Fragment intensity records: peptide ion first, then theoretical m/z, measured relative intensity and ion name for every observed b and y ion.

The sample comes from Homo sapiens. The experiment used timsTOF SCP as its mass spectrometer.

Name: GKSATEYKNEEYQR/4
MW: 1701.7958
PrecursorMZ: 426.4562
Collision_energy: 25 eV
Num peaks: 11
273.156 30 b3
303.178 59 y2
344.193 25 b4
445.241 57 b5
466.241 72 y3
574.283 39 b6
595.283 29 y4
724.326 100 y5
737.346 51 b7
838.369 30 y6
966.464 59 y7

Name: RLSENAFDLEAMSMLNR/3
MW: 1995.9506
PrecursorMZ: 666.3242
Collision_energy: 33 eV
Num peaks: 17
270.192 62 b2
357.224 72 b3
402.246 100 y3
409.711 89 b7²⁺
467.225 74 b8²⁺
486.267 26 b4
523.767 51 b9²⁺
533.286 33 y4
590.278 24 y10²⁺
600.310 77 b5
620.318 51 y5
671.347 51 b6
751.359 49 y6
822.396 76 y7
933.442 77 b8
951.439 70 y8
1246.606 26 b11

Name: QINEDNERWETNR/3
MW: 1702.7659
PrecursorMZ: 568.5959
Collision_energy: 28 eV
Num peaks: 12
242.150 36 b2
390.210 27 y3
431.220 59 y6²⁺
495.741 13 y7²⁺
519.252 55 y4
552.763 52 y8²⁺
610.276 36 y9²⁺
674.797 43 y10²⁺
705.331 37 y5
714.305 32 b6
731.819 100 y11²⁺
788.361 31 y12²⁺

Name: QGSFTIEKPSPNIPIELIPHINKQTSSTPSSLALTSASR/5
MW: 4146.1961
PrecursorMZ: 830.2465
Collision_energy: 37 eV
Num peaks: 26
262.151 11 y2
273.119 13 b3
317.680 31 y6²⁺
333.188 13 y3
420.188 20 b4
420.220 34 y4
453.256 25 y9²⁺
521.235 15 b5
521.268 39 y5
538.275 28 b10²⁺
545.299 24 y11²⁺
595.822 15 y12²⁺
634.352 100 y6
643.822 22 b12²⁺
700.364 18 b13²⁺
705.389 18 y7
733.378 14 y15²⁺
748.891 26 b14²⁺
763.362 6 b7
818.473 11 y8
891.457 13 b8
905.505 36 y9
975.019 11 y19²⁺
992.537 7 y10
1089.590 15 y11
1190.638 13 y12

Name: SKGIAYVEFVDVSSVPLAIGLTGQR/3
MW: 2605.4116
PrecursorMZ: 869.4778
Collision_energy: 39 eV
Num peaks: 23
216.134 42 b2
360.199 49 y3
360.208 100 b7²⁺
386.240 48 b4
424.729 54 b8²⁺
457.277 98 b5
513.309 65 y10²⁺
562.843 38 y11²⁺
574.331 32 y5
605.311 61 b11²⁺
620.340 81 b6
631.352 81 y6
654.845 32 b12²⁺
719.409 36 b7
744.436 35 y7
791.412 42 b15²⁺
815.473 11 y8
848.451 55 b8
928.557 30 y9
995.520 50 b9
1025.610 21 y10
1075.578 26 y20²⁺
1094.588 100 b10

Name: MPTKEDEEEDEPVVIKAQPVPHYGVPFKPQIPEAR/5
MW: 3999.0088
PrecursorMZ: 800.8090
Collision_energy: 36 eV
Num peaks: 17
405.727 51 y7²⁺
472.251 76 y4
543.309 72 y9²⁺
545.224 22 b9²⁺
585.336 48 y5
591.835 48 y10²⁺
667.259 76 b11²⁺
702.313 37 b6
713.394 29 y6
715.785 100 b12²⁺
751.412 40 y13²⁺
810.447 23 y7
814.853 36 b14²⁺
831.355 46 b7
868.468 55 y15²⁺
918.002 43 y16²⁺
1130.124 57 y20²⁺